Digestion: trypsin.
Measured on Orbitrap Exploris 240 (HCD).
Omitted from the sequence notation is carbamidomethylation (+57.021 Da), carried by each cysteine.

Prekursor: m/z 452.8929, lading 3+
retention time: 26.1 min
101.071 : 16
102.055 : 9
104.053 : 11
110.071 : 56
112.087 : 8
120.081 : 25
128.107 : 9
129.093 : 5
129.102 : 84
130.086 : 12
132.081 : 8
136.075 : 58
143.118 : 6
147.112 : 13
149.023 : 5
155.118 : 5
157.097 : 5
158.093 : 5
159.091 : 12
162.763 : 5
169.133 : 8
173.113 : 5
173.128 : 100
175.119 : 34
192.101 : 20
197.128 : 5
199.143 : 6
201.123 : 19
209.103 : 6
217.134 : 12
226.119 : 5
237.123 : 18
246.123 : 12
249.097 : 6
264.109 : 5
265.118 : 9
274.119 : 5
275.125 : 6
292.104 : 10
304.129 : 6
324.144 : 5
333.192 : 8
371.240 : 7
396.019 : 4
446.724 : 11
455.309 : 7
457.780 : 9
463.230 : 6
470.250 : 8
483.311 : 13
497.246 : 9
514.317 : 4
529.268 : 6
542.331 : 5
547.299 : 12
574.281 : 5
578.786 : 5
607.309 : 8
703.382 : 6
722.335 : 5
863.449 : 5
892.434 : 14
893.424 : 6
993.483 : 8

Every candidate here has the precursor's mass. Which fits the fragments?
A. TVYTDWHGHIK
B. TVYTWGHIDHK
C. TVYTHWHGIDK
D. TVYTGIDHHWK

Selected: D, TVYTGIDHHWK. b and y ion matches: 7 for A, 7 for B, 7 for C and 10 for D.

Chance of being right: 99%
Assignments: imm. H = 110.071; y1-18 = 129.102; y1-17 = 130.086; imm. Y = 136.075; y1 = 147.112; imm. W = 159.091; a2 = 173.128; b2 = 201.123; int. YT-28 = 237.123; int. YT = 265.118; int. HH = 275.125; int. HW = 324.144; y2 = 333.192; y7^2 = 446.724; y3 = 470.250; y8^2 = 497.246; y4 = 607.309; y5 = 722.335; y7 = 892.434; y8 = 993.483